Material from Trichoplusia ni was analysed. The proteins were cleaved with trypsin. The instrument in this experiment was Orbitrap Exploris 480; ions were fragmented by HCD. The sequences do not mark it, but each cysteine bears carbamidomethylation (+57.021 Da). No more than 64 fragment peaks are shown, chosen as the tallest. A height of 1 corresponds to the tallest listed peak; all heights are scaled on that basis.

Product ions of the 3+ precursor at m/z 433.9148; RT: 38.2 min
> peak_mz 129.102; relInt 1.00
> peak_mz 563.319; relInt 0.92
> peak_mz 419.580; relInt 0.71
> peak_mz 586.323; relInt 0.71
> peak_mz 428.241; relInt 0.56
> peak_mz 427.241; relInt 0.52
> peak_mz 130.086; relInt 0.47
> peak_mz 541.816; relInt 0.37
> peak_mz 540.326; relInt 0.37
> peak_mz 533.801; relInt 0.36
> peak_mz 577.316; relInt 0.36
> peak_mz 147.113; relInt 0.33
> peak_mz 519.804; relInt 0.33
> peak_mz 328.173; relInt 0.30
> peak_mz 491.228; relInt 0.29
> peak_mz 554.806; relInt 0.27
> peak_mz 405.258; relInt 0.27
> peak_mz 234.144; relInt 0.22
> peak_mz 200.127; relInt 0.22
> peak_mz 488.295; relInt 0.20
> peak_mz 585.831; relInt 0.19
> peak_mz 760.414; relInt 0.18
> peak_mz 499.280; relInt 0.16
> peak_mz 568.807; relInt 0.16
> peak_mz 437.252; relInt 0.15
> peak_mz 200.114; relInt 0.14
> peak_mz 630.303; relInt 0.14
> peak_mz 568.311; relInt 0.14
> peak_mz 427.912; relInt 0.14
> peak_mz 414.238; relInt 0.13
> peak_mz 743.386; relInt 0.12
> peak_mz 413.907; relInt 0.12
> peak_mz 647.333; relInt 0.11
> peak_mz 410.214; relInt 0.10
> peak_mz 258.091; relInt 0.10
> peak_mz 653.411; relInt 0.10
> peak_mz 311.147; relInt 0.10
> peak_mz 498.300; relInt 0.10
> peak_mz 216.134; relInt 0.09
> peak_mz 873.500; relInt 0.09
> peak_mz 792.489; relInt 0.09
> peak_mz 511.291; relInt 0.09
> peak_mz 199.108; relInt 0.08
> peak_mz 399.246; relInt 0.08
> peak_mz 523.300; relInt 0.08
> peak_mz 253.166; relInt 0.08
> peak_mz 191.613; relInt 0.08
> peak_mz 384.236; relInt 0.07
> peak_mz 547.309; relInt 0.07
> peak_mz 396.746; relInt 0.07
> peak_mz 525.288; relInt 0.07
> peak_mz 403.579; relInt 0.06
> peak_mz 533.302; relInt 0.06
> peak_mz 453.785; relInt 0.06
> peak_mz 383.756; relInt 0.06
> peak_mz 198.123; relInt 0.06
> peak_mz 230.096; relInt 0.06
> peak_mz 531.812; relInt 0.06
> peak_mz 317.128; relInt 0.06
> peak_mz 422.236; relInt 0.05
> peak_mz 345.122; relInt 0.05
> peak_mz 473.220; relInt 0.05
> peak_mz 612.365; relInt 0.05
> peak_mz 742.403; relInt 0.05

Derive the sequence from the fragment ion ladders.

For the precursor at m/z 433.9148 in charge state 3+, the neutral mass is 1298.723 Da.

y series from the C-terminal end, starting value H2O + H+ (19.018):
y1 147.113: +128.095 = K
y2 234.144: +87.031 = S
y4 491.228: +257.084 = a gap that fits C(+57.02) + P, or E + Q (order open)
y5 647.333: +156.105 = R
y6 760.414: +113.081 = L/I
y7 873.500: +113.086 = L/I
Step from the final y ion to the whole peptide (MH+): 426.23 = an unresolved gap

b ions in order from the N-terminus, measured from a proton (1.007):
b ion 200.114: +199.107 = a gap that fits A + Q (order open)
b ion 328.173: +128.059 = Q
b ion 427.241: +99.068 = V
b ion 540.326: +113.085 = L/I
b ion 653.411: +113.085 = L/I

Combined: [199.107 Da]QVLLR[257.084 Da]SK. These steps give only the mass of each gap. I and L are not distinguished.

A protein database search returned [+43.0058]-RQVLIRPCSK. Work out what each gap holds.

199.107 = [+43.0058]-R (calculated 199.107)
257.084 = PC[+57.0215] (calculated 257.083)
Peptide mass: 1298.724 Da (calculated).

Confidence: 90%
Marked peaks: y1-H2O at 129.10, y1-NH3 at 130.09, y1 at 147.11, b1 at 200.11, y2-H2O at 216.13, internal PC-CO at 230.10, y2 at 234.14, internal PC at 258.09, b2-NH3 at 311.15, b2 at 328.17, internal PCS at 345.12, b6-NH3++ at 396.75, a3 at 399.25, b6++ at 405.26, b3-NH3 at 410.21, b3 at 427.24, parent-H2O+++ at 427.91, parent-NH3+++ at 428.24, y7++ at 437.25, b7++ at 453.79, y4-H2O at 473.22, y4 at 491.23, b4-NH3 at 523.30, b8-NH3++ at 525.29, b8++ at 533.80, b4 at 540.33, y9-H2O++ at 541.82, b9-H2O++ at 568.31, b9-NH3++ at 568.81, b9++ at 577.32, y5-NH3 at 630.30, y5 at 647.33, b5 at 653.41, y6-H2O at 742.40, y6-NH3 at 743.39, y6 at 760.41, b6-NH3 at 792.49, y7 at 873.50